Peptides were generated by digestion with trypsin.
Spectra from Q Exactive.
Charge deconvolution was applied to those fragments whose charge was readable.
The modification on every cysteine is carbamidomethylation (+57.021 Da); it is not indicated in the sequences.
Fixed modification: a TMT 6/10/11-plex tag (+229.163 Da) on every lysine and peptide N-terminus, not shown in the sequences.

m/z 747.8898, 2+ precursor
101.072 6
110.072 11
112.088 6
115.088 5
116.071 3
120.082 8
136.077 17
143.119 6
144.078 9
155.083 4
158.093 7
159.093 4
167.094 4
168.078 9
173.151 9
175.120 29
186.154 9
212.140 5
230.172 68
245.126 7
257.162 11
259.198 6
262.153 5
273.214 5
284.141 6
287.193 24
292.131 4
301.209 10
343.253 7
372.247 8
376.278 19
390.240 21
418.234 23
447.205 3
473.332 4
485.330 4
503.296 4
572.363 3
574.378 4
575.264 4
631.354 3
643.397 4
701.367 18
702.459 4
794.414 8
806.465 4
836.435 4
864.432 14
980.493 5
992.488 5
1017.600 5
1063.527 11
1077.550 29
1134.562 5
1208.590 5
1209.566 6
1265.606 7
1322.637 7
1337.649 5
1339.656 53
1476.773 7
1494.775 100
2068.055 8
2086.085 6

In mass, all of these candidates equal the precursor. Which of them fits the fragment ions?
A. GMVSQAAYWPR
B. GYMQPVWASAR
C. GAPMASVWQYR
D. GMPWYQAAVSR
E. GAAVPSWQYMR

Chosen: D (GMPWYQAAVSR).

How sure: high, 99%
Assigned peaks: y1 (175.12), y2 (262.15), y5 (503.30), y6 (631.35), y7 (794.41), y8 (980.49), y9 (1077.55), y10 (1208.59), b1 (287.19), b2 (418.23), b4 (701.37), b5 (864.43), b6 (992.49), b7 (1063.53), b8 (1134.56), y1-17 (158.09), y2-17 (245.13), a1 (259.20), a2 (390.24), a5 (836.44), precursor (1494.78), int PWY (447.21), int PWYQ (575.26), imm(Q) (101.07), imm(R-17) (112.09), imm(Y) (136.08), imm(W) (159.09), tag ion (230.17)